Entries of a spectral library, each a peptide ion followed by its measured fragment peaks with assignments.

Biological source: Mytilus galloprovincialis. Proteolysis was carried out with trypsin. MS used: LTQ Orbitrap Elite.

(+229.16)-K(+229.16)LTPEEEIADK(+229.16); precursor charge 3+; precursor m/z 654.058
102.05,3.48 = immonium E
110.07,6.93
133.04,4.08
136.08,2.85
141.10,4.47
158.09,4.63
173.15,4.01
175.12,11.15
188.16,5.02
199.11,4.90
227.10,4.64
230.17,60.99 = whole tag
251.25,94.42
253.25,65.10
255.25,29.37
255.26,100.00
259.26,19.88
289.21,3.56
317.20,10.82
318.12,6.54
335.15,12.71
351.31,4.70
356.15,4.63 = PEE internal
376.28,30.96 = y1
402.29,3.49
430.28,7.65
433.31,3.44
464.19,13.53
485.19,4.27 = PEEE internal
491.30,13.68 = y2
543.37,8.98
559.43,9.62 = a1
562.34,29.38 = y3
587.43,12.65 = b1
616.44,3.25
620.40,3.06
630.40,10.13
644.43,3.83
672.52,9.31 = a2
675.42,10.62 = y4
700.51,10.84 = b2
765.32,4.57
773.57,10.16 = a3
801.56,16.88 = b3
804.47,6.78 = y5
844.50,14.52
878.40,4.36
933.51,5.54 = y6
973.54,3.12
999.66,6.03 = a5
1027.65,6.55 = b5
1062.55,4.98 = y7
1078.52,4.54
1128.71,5.28 = a6
1150.56,20.58
1153.56,13.69
1156.69,8.19 = b6
1159.60,13.50 = y8
1257.73,7.35
1285.75,12.52 = b7
1307.68,8.36
1645.87,2.89
1651.91,3.36
2743.48,3.03
Confidence: firm, 99%